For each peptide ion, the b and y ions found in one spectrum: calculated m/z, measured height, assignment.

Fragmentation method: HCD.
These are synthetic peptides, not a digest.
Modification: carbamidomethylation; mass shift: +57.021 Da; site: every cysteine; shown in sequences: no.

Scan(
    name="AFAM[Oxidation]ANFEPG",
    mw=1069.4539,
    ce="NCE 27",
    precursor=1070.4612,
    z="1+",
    ms2=[(173.092, 12, "y2"), (219.113, 4, "b2"), (290.150, 30, "b3"), (437.185, 60, "b4"), (508.222, 37, "b5"), (622.265, 50, "b6"), (634.283, 7, "y6"), (769.334, 73, "b7"), (898.376, 100, "b8")]
)

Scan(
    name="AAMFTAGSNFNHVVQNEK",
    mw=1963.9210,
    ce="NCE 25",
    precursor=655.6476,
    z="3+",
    ms2=[(143.081, 8, "b2"), (274.122, 17, "b3"), (390.198, 2, "y3"), (421.190, 5, "b4"), (518.257, 4, "y4"), (522.238, 3, "b5"), (593.275, 2, "b6"), (614.807, 3, "y10++"), (617.325, 5, "y5"), (658.323, 6, "y11++"), (686.834, 49, "y12++"), (716.394, 3, "y6"), (722.352, 54, "y13++"), (772.876, 100, "y14++"), (846.410, 76, "y15++"), (853.453, 3, "y7"), (911.931, 21, "y16++"), (967.496, 2, "y8")]
)

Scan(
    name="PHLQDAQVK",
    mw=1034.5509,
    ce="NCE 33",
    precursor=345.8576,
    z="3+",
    ms2=[(147.113, 18, "y1"), (235.119, 100, "b2"), (238.634, 2, "b4++"), (246.181, 13, "y2"), (296.148, 2, "b5++"), (348.203, 12, "b3"), (374.240, 3, "y3"), (445.277, 7, "y4"), (476.262, 2, "b4"), (560.304, 5, "y5"), (591.289, 4, "b5"), (662.326, 1, "b6")]
)

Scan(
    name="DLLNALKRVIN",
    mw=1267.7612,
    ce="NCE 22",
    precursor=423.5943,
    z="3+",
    ms2=[(229.118, 9, "b2"), (407.269, 2, "y7++"), (464.290, 17, "y8++"), (512.319, 5, "b9++"), (520.832, 100, "y9++"), (577.374, 3, "y10++")]
)